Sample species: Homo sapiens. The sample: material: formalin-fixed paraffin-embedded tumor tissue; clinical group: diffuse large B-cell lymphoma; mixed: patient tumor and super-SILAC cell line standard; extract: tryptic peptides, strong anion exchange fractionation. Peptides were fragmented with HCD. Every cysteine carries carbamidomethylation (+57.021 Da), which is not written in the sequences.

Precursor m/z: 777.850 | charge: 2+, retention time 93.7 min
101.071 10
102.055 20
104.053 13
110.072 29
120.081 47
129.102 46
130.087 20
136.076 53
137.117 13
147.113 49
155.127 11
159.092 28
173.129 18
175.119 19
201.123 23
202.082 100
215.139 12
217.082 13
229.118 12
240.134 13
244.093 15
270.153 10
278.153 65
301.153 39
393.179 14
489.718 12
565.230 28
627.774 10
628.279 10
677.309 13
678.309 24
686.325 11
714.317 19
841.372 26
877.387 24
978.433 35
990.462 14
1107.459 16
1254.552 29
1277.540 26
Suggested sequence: SNVFEHYLGDDMK
Reliability: 99%
Not ruled out: none
Modified residues: none
Molecular formula: C68H99N17O23S
Calculated monoisotopic mass: 1553.6820 Da
Backbone bonds with an ion: 10 of 12
Protein: Dolichyl-diphosphooligosaccharide--protein glycosyltransferase subunit STT3B (STT3B, Q8TCJ2)
Protein positions: 477-489
Peak identities:
101.071 10 unknown
102.055 20 Imm-E
104.053 13 Imm-M
110.072 29 Imm-H
120.081 47 Imm-F
129.102 46 y1-18
130.087 20 y1-17
136.076 53 Imm-Y
137.117 13 unknown
147.113 49 y1
155.127 11 unknown
159.092 28 unknown
173.129 18 unknown
175.119 19 unknown
201.123 23 unknown
202.082 100 b2
215.139 12 unknown
217.082 13 unknown
229.118 12 unknown
240.134 13 unknown
244.093 15 unknown
270.153 10 unknown
278.153 65 y2
301.153 39 b3
393.179 14 y3
489.718 12 y8(2+)
565.230 28 y5
627.774 10 y10(2+)
628.279 10 y10(2+) isotope
677.309 13 y11(2+)
678.309 24 y6
686.325 11 a6
714.317 19 b6
841.372 26 y7
877.387 24 b7
978.433 35 y8
990.462 14 b8
1107.459 16 y9
1254.552 29 y10
1277.540 26 b11